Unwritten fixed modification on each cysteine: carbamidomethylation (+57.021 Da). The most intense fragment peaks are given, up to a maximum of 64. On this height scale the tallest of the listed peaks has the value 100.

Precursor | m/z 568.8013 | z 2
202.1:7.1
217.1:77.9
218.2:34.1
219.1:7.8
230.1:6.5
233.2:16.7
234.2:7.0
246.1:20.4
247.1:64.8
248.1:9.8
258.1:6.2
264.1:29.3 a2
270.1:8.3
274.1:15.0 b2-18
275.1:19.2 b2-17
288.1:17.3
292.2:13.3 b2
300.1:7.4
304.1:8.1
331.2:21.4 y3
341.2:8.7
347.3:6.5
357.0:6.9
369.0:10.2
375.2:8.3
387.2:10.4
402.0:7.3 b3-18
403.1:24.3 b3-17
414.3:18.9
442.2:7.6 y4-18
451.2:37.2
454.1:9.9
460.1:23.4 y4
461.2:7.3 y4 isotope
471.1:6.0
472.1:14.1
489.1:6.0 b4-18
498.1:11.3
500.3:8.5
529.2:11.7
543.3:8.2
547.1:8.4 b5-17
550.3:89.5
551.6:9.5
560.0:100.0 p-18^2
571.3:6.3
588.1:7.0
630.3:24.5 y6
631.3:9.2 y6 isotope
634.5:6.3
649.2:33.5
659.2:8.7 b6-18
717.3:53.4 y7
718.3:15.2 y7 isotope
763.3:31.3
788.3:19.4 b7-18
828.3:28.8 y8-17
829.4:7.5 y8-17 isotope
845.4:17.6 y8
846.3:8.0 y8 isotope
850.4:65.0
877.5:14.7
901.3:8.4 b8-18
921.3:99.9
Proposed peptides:
* QYQSGIELAK (confidence 0.99)
Modifications: none
Molecular formula: C50H81N13O17
Monoisotopic mass: 1135.5873 Da
Error: +0.6 ppm
Bonds covered: 5 of 9
Source protein: Sporulation-specific transcriptional regulator GerR (gerR, O34549)
Position in protein: 60-69
Protein's organism: Bacillus subtilis
Neutral mass: 1135.588 Da

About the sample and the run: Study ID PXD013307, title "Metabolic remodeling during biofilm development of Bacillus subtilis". Sample organism: Bacillus subtilis subsp. subtilis NCIB 3610 = ATCC 6051 = DSM 10. Sample conditions: strain: NCIB 3610; material: pellicle biofilm cells; time: 32 h. For digestion, trypsin was used. MS/MS fragmentation: HCD. The fragment scans are low resolution (about ±0.5 m/z).